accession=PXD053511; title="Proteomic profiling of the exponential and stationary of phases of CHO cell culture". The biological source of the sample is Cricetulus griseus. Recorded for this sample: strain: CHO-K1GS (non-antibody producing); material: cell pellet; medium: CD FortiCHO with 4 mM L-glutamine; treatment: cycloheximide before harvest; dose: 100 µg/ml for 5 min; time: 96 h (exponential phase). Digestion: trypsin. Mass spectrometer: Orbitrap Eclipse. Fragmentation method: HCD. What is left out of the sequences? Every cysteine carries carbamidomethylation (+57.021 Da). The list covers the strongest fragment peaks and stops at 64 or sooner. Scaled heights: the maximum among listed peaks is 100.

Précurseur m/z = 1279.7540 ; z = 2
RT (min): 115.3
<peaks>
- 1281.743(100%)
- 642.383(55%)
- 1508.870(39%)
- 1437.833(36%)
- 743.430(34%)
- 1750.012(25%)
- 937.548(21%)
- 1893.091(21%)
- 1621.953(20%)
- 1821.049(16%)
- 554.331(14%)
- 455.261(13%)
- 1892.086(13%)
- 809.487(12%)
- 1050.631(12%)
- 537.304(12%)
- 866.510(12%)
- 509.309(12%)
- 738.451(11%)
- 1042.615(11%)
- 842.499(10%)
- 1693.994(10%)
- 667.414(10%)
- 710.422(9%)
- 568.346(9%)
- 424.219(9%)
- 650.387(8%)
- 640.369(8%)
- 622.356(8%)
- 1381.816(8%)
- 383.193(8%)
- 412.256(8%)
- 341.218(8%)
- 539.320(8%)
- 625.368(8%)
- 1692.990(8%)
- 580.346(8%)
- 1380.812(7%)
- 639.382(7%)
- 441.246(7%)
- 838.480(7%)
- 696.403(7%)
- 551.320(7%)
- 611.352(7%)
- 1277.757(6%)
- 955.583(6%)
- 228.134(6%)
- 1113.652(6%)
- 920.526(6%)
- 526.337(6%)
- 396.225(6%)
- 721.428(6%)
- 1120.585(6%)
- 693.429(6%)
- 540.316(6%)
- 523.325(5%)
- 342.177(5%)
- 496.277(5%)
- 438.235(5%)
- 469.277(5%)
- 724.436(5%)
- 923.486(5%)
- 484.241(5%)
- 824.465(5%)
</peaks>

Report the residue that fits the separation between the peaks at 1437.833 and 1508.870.
Gap of 71.037 observed, consistent with residue mass 71.037 for alanine (A).

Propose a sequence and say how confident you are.
VGGINLLAAGAIAGVPAASLVTPADVIK [99%]

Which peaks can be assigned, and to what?
1281.743,y13
642.383,y6
1508.870,y16
1437.833,y15
743.430,y7
1750.012,y19
937.548,b11
1893.091,y21+i
1621.953,y17
1821.049,y20
554.331,b6
1892.086,y21
809.487,b9
1050.631,b12
537.304,b6-17
866.510,b10
738.451,b8
1042.615,y10
842.499,y8
1693.994,y18+i
667.414,b7
710.422,y15-18^2
424.219,b5-17
650.387,b7-17
1381.816,y14+i
383.193,internal PADV
412.256,internal NLLA
341.218,internal INL
539.320,internal PAASLV
1692.990,y18
1380.812,y14
441.246,b5
838.480,y18-17^2
1277.757,b15
955.583,y9
228.134,internal IN
1113.652,y11
920.526,b11-17
526.337,a6
721.428,b8-17
342.177,internal GGIN
496.277,internal PADVI